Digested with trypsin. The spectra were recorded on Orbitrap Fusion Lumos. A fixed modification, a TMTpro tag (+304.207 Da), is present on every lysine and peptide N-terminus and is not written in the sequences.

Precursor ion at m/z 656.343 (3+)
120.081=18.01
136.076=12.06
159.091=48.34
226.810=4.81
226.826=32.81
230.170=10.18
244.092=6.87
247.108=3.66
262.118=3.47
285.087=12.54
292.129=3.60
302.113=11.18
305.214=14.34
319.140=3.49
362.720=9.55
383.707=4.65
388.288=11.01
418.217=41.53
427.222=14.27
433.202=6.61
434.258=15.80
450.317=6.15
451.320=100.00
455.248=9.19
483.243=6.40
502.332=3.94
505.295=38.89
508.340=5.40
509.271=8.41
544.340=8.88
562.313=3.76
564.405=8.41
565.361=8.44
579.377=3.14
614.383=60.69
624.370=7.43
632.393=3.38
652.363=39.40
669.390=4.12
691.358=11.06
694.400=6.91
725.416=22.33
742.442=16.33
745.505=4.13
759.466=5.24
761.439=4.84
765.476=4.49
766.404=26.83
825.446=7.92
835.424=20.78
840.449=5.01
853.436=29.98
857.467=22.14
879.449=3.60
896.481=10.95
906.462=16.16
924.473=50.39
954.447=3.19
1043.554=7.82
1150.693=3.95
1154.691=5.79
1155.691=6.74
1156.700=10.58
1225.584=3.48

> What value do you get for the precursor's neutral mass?
The calculation (m/z − 1.00728) × 3 returns 1966.007 Da.

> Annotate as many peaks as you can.
immonium F 120.081
immonium Y 136.076
immonium W 159.091
internal-DQ 244.092
internal-FN 262.118
internal-QY 292.129
internal-WD 302.113
intact tag 305.214
b(1) 434.258
y(1) 451.320
b(2) 505.295
y(2) 614.383
a(3) 624.370
b(3) 652.363
y(3)-NH3 725.416
y(3) 742.442
b(4) 766.404
a(5) 825.446
b(5)-H2O 835.424
y(4)-NH3 840.449
b(5) 853.436
y(4) 857.467
a(6) 896.481
b(6)-H2O 906.462
b(6) 924.473
y(5) 1043.554
b(8) 1225.584

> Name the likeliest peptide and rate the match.
#1 EAFNSAWDQYK, 99%

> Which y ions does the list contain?
y1, y2, y3, y4 and y5.

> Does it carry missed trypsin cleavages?
No missed sites.

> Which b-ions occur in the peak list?
b1, b2, b3, b4, b5, b6 and b8.

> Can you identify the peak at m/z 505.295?
The identity of the m/z 505.295 peak is b(2): the first 2 residues (EA), charge 1+.